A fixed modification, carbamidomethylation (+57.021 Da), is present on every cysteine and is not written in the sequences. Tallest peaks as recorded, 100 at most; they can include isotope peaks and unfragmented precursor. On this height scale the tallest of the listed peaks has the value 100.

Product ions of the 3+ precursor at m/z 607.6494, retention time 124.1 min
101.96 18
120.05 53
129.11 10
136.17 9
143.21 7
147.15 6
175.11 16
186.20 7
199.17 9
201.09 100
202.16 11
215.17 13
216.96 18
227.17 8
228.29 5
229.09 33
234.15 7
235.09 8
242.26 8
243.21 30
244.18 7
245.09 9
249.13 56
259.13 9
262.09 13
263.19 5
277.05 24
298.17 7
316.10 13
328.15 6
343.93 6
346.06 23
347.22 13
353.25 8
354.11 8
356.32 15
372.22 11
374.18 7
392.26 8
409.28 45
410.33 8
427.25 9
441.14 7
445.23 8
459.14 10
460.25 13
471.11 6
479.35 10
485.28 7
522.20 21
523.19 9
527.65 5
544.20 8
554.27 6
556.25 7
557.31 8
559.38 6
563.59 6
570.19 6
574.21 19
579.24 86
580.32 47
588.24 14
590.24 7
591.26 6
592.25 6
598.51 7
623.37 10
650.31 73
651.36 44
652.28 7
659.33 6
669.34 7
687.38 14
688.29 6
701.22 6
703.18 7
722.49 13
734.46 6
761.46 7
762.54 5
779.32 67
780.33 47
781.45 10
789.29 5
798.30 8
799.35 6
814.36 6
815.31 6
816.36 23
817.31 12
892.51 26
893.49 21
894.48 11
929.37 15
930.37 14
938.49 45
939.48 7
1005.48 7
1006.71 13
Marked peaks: 120.05 (immonium F), 175.11 (y1), 201.09 (a2), 229.09 (b2), 245.09 (y2-NH3), 262.09 (y2), 298.17 (b3-H2O), 316.10 (b3), 409.28 (y3), 410.33 (y3 iso1), 427.25 (b4-H2O), 445.23 (b4), 522.20 (y4 or b9^2), 556.25 (b5-H2O), 574.21 (b5), 579.24 (y5), 650.31 (y6), 659.33 (a6), 669.34 (b6-H2O), 687.38 (b6), 688.29 (b6 iso1), 761.46 (y7-H2O), 779.32 (y7), 798.30 (b7-H2O), 816.36 (b7), 817.31 (b7 iso1), 892.51 (y8), 929.37 (b8), 1005.48 (y9)
Candidate: DLSEELQ(+0.98)ILEAGLFSR (prob. 90%)
PTMs: deamidation on Q7
Calculated mass: 1819.9204 Da
Precursor mass error: +3.3 ppm
Bonds covered: 13 of 15
Precursor neutral mass: 1819.926 Da
Order not shown by the fragments: D1-L2, G12-L13

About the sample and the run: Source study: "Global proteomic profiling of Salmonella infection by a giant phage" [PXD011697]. Sample species: Salmonella phage SPN3US. The sample: material: cells; medium: M9CA medium with glucose. The digesting enzyme was trypsin. The experiment used Orbitrap Fusion Lumos as its mass spectrometer. Fragment m/z values are accurate only to about 0.5.